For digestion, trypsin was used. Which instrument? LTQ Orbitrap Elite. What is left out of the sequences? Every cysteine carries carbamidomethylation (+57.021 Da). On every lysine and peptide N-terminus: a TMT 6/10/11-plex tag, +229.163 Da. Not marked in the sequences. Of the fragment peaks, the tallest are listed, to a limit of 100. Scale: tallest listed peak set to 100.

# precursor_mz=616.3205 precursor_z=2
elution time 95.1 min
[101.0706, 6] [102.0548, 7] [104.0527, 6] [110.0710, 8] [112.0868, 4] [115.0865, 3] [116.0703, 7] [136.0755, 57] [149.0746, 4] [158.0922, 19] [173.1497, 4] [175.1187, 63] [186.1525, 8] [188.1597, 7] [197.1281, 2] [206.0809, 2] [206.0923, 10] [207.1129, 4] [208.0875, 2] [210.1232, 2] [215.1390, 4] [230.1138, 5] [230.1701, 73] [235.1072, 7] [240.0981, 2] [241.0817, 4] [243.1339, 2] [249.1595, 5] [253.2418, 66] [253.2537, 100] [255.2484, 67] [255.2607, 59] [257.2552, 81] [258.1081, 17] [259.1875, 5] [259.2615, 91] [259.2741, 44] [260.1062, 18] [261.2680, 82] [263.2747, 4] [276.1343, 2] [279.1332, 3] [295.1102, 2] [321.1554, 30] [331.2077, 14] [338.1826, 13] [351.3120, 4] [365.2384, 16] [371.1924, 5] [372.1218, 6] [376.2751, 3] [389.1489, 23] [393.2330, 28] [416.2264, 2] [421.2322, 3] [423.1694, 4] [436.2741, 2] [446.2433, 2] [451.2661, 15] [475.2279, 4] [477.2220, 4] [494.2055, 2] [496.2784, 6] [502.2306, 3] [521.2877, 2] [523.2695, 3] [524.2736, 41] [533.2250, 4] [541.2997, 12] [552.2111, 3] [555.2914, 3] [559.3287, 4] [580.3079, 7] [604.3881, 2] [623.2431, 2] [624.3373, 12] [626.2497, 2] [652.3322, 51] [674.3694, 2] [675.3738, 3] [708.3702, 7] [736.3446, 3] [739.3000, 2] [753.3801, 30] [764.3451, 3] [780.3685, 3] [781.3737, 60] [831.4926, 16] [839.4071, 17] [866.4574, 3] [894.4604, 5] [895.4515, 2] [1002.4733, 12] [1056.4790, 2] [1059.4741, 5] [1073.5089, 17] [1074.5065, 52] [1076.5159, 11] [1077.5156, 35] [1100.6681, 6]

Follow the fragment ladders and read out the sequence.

Precursor m/z 616.3205 at 2+ works out to 1230.626 Da neutral mass.

y ladder, starting at 19.018 for water plus a proton, read from the C-terminus:
y1 175.1187: +156.1009 = R
y2 338.1826: +163.0639 = Y
y3 451.2661: +113.0835 = L/I
y4 580.3079: +129.0418 = E
y5 708.3702: +128.0623 = Q
y6 839.4071: +131.0369 = M
Going from the last y ion to the whole peptide (MH+): 392.23 = Y with the terminal +229.16

b series, N-terminal residue first, counted from a proton (1.007):
b1 393.2330: +392.2257 = Y with the terminal +229.16
b2 524.2736: +131.0406 = M
b3 652.3322: +128.0586 = Q
b4 781.3737: +129.0415 = E
b5 894.4604: +113.0867 = L/I
Taking water and the last b ion from MH+ leaves 319.16 = a gap that fits R + Y (order open)

Answer: the peptide is YMQEIYR, with calculated mass 1230.627 Da. These steps cannot tell L from I.

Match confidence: 0.99
Explained peaks: imm Q = 101.0706, imm E = 102.0548, imm M = 104.0527, imm R-NH3 = 112.0868, imm Y = 136.0755, y1-NH3 = 158.0922, y1 = 175.1187, intact tag = 230.1701, y2-NH3 = 321.1554, y2 = 338.1826, a1 = 365.2384, int(QEI) = 371.1924, int(MQE) = 389.1489, b1 = 393.2330, y3 = 451.2661, a2 = 496.2784, int(MQEI) = 502.2306, b2 = 524.2736, y4 = 580.3079, a3 = 624.3373, b3 = 652.3322, y5 = 708.3702, a4 = 753.3801, b4-NH3 = 764.3451, b4 = 781.3737, y6 = 839.4071, a5 = 866.4574, b5 = 894.4604